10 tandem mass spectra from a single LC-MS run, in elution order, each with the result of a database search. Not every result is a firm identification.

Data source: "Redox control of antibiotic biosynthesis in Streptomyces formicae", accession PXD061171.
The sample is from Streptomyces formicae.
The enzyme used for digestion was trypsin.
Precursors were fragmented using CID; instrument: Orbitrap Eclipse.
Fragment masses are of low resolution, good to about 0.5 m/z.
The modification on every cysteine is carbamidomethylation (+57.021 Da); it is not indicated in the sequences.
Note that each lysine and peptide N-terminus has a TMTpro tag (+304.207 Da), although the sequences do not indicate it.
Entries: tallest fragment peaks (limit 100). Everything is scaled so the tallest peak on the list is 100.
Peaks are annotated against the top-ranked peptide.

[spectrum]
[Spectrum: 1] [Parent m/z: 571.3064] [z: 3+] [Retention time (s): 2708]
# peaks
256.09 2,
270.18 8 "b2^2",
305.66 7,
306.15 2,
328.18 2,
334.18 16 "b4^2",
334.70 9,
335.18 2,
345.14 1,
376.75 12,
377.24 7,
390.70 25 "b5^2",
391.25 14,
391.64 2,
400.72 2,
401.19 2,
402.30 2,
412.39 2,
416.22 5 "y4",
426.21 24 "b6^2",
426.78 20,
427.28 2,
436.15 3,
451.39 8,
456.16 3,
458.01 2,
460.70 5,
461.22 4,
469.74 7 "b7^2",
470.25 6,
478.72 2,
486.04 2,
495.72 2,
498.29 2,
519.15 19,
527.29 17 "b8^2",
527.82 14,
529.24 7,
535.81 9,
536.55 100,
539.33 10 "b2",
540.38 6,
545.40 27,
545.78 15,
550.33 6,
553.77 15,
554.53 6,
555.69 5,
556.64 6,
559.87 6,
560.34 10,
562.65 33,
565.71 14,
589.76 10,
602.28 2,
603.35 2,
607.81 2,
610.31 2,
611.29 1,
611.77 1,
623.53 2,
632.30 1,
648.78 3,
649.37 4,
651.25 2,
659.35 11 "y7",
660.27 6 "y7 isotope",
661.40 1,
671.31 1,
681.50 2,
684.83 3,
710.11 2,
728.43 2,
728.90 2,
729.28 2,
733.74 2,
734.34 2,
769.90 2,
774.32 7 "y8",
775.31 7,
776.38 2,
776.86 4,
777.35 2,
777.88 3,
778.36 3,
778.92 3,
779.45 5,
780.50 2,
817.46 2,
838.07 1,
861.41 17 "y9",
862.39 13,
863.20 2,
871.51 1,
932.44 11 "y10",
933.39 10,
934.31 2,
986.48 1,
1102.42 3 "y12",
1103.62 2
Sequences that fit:
#1 PHAGLASDGADAVAR	99%
Formula: C66[13C]7H119N21[15N]2O24

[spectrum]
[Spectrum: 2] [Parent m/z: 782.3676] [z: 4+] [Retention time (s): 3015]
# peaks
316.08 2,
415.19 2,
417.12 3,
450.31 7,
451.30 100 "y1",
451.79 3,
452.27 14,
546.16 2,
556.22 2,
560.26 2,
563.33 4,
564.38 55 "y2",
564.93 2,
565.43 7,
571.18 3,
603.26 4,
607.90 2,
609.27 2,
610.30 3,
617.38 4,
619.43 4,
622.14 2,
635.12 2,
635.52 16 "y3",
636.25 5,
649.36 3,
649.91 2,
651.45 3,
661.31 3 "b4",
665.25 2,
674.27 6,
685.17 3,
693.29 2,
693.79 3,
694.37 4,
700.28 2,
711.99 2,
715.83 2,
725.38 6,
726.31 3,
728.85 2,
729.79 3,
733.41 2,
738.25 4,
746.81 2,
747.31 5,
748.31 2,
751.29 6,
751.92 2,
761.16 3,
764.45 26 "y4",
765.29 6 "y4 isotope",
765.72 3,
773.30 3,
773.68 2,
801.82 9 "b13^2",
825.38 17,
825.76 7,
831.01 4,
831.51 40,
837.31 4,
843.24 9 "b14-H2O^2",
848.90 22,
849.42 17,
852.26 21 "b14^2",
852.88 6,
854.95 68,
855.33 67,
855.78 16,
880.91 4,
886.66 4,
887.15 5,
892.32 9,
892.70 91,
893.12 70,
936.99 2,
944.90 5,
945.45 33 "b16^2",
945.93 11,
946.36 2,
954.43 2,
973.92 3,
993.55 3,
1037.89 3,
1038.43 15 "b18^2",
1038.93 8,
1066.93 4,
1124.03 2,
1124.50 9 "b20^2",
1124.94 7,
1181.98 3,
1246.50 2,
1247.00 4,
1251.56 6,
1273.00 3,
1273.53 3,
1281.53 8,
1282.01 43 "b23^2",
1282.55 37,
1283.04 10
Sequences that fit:
#1 SPDGSVEHTGDN[Deamidated]TTGEGEGDDEAIK	95%
Formula: C115[13C]14H202N30[15N]4O55

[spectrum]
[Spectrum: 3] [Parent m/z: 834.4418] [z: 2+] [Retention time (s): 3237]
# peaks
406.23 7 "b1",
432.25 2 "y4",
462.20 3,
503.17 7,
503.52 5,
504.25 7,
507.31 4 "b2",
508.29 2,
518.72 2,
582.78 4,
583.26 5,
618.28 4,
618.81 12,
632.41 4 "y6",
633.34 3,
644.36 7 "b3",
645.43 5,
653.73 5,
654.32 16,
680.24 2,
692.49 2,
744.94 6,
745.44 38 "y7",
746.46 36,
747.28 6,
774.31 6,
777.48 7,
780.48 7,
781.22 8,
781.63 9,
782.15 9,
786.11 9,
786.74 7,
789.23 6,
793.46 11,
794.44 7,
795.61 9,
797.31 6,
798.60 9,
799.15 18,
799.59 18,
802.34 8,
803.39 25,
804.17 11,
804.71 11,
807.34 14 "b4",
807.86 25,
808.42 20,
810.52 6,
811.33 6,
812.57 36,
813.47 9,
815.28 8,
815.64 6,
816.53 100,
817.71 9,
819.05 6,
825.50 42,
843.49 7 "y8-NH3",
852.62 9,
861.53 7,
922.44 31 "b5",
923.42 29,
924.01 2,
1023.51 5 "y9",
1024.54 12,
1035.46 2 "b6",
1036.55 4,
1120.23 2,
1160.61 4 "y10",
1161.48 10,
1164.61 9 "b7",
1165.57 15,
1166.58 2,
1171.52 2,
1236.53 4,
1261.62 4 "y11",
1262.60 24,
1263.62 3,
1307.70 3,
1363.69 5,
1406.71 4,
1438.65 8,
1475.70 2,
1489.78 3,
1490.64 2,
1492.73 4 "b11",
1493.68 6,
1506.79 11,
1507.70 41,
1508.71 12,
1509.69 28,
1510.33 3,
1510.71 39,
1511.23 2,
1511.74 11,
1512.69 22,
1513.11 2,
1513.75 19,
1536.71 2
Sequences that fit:
#1 TTHYDIEAAVSR with an M+1 precursor	99%
Formula: C66[13C]7H116N18[15N]2O24

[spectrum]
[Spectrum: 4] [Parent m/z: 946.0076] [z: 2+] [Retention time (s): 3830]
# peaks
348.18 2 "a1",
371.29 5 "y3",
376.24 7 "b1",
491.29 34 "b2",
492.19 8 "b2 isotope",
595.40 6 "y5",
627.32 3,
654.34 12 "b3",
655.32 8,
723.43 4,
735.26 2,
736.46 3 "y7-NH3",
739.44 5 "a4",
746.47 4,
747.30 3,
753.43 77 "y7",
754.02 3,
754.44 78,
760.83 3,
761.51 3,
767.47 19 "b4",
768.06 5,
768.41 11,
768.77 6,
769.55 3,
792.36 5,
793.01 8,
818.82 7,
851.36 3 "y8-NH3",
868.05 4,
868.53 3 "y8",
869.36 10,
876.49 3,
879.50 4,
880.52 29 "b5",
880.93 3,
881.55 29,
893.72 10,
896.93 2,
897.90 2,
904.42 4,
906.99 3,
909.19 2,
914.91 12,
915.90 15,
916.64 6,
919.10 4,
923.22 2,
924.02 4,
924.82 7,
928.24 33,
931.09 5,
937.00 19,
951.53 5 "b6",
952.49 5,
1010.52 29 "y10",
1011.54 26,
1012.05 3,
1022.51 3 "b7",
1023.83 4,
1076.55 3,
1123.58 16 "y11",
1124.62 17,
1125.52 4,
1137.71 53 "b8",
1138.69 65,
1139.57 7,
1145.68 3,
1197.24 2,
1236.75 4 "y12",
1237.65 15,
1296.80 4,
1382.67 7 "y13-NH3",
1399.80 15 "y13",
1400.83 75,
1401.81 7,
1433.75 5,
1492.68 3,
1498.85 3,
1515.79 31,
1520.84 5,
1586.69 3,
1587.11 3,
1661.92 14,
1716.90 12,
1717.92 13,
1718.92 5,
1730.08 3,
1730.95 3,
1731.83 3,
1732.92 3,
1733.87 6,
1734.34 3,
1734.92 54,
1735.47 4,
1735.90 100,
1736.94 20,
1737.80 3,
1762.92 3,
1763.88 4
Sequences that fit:
#1 ADYLIAADGTHSPVR with an M+1 precursor	99%
Formula: C77[13C]7H133N21[15N]2O26

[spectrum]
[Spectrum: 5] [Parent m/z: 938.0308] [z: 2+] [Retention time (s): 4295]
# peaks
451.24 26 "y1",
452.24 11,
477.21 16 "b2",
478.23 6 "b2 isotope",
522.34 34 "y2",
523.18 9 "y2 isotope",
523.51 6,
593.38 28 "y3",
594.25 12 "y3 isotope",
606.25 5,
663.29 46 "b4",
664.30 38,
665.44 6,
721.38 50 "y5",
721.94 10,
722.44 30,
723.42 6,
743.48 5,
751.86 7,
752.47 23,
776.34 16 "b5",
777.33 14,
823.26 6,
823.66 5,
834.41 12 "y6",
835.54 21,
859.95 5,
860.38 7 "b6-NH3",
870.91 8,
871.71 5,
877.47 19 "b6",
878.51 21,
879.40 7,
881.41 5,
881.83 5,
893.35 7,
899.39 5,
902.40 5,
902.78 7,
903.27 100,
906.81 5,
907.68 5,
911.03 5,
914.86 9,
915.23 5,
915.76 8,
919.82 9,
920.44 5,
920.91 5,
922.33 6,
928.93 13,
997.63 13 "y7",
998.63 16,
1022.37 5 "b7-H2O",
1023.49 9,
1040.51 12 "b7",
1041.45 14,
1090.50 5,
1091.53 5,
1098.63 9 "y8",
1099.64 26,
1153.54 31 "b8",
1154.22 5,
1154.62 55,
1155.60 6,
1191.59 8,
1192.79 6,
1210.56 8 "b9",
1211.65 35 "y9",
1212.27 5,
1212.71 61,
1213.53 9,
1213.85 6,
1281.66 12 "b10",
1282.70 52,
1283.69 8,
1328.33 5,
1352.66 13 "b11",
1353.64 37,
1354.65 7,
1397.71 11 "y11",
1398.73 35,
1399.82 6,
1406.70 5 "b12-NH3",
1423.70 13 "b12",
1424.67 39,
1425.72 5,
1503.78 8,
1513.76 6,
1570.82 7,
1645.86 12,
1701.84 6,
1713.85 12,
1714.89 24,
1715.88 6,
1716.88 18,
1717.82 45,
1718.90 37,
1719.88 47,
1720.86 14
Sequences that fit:
#1 GDADLTYLGAAAK with an M+1 precursor	99%
Formula: C71[13C]14H138N16[15N]4O26

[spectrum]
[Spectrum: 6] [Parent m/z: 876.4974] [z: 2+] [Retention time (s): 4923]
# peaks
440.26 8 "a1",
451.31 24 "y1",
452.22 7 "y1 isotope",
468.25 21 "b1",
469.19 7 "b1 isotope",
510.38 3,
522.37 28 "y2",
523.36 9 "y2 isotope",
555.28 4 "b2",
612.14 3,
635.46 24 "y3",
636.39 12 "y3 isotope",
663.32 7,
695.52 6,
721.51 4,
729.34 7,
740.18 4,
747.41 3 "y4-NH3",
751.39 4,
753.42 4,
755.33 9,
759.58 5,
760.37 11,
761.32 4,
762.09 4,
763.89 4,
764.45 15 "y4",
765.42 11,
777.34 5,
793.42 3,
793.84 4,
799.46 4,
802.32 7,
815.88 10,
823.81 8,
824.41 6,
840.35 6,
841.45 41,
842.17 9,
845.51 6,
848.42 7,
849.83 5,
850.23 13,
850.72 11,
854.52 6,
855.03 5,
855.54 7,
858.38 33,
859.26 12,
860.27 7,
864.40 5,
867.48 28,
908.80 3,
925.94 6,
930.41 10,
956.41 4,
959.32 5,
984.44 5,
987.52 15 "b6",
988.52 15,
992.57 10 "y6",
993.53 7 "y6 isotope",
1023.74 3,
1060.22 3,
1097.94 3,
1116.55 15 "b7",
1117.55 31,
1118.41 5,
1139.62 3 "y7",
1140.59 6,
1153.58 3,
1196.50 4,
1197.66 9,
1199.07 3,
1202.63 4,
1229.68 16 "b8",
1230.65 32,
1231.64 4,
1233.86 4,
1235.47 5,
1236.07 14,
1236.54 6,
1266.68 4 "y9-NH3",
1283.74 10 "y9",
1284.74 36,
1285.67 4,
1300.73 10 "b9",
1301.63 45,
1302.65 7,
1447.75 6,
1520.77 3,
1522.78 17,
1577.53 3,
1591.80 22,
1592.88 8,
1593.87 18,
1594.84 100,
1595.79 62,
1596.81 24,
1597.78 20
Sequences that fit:
#1 YSGFDIEIAK with an M+1 precursor	99%
Formula: C69[13C]14H129N13[15N]4O23

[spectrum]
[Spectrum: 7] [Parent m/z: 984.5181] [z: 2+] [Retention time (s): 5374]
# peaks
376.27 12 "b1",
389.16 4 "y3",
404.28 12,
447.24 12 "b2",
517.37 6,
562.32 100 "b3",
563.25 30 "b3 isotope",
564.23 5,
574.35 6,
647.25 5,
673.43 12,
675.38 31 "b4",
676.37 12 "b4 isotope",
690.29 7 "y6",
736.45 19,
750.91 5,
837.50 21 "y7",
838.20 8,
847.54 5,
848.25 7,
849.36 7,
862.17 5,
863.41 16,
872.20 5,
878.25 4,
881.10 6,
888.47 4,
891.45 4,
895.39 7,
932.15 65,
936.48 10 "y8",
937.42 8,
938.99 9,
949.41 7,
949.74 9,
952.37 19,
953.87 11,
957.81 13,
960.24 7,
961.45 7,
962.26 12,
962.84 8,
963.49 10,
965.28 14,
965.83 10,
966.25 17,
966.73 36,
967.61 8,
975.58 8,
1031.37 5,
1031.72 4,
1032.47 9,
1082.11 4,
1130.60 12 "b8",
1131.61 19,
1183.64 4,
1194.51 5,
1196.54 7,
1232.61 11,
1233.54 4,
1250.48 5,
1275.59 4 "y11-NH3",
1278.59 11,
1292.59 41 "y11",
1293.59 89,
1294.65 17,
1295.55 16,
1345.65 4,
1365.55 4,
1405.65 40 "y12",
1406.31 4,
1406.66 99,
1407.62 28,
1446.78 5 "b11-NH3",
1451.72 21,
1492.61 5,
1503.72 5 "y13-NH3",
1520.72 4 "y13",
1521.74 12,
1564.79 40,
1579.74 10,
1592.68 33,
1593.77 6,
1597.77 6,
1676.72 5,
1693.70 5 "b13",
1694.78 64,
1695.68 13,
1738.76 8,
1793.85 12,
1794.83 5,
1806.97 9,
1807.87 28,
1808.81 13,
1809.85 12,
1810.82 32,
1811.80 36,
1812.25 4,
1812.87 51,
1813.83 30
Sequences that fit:
#1 AADLPCVVFSVDDVR with an M+1 precursor	99%
Formula: C80[13C]7H140N20[15N]2O27S

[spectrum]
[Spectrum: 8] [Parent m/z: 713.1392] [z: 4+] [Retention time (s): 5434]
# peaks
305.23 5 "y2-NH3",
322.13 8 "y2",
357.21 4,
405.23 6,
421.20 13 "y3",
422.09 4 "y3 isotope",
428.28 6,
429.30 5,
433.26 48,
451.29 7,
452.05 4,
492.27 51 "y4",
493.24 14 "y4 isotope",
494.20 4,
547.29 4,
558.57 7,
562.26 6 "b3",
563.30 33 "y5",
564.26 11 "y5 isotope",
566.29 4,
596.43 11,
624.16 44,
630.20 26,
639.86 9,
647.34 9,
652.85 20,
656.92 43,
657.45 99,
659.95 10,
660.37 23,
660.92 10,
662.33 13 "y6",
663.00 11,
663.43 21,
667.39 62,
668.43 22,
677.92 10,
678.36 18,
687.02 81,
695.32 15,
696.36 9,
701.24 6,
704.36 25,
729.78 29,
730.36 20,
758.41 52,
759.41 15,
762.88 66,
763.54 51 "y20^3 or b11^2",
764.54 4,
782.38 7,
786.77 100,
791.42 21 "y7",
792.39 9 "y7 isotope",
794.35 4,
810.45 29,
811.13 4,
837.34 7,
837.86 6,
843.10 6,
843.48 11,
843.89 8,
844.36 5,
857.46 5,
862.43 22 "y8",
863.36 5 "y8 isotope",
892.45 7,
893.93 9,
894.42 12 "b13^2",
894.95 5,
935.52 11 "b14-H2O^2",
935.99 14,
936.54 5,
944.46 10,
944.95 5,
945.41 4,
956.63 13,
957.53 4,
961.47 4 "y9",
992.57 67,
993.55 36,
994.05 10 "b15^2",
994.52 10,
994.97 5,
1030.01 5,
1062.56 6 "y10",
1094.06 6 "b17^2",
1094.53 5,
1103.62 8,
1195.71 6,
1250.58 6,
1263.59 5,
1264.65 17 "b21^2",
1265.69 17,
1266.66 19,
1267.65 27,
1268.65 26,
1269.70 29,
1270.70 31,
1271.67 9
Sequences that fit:
#1 AADQRPLNEVQFLTVAEVAAVM[Oxidation]R with an M+1 precursor	95%
Formula: C118[13C]7H207N33[15N]2O38S

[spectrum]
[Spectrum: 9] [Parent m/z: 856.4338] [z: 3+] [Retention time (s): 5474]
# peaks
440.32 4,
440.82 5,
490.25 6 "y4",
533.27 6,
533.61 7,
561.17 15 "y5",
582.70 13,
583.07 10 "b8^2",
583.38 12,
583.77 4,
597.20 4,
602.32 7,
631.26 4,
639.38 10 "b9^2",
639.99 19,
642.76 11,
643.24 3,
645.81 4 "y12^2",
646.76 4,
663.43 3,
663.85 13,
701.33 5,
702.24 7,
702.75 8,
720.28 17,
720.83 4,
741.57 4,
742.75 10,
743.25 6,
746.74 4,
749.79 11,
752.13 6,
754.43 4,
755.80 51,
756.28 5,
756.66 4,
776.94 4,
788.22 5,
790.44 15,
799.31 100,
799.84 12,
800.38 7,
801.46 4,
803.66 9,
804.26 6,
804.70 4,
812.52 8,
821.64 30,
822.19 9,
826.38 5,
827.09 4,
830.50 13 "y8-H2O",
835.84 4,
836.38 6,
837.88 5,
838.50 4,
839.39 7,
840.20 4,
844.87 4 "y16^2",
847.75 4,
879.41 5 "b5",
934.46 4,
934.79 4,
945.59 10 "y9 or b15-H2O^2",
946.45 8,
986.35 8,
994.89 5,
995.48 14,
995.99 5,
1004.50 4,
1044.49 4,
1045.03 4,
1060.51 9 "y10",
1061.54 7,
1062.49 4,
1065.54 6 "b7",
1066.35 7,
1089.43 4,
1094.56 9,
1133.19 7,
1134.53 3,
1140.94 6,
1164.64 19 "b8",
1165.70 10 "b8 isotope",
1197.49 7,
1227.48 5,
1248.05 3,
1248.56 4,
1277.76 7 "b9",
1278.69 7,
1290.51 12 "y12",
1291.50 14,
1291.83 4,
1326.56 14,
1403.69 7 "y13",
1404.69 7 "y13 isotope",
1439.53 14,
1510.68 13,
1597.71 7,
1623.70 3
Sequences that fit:
#1 VFNTLGEVLN[Deamidated]DDPSTVADAER	60%

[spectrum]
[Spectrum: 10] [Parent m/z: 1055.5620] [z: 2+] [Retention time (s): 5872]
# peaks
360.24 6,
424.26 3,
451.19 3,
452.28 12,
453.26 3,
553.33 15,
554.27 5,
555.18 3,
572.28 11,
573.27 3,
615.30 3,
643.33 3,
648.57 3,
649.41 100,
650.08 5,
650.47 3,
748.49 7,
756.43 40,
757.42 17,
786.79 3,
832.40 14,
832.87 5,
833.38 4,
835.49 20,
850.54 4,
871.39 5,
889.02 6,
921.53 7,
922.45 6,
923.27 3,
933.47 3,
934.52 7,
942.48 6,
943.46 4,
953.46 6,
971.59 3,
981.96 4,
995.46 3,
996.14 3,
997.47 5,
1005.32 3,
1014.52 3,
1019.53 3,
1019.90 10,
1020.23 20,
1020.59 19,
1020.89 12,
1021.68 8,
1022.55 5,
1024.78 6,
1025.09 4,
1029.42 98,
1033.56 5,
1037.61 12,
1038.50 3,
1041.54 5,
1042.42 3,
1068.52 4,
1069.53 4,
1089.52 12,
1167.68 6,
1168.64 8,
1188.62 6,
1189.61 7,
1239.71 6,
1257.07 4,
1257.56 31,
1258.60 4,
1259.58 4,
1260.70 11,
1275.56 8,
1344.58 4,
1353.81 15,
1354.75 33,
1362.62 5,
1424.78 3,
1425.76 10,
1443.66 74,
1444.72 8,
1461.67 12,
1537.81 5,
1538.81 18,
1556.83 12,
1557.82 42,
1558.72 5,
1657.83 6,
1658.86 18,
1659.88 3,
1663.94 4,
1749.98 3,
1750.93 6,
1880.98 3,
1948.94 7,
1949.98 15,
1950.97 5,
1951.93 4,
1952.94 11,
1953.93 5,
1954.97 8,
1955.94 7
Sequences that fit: not identified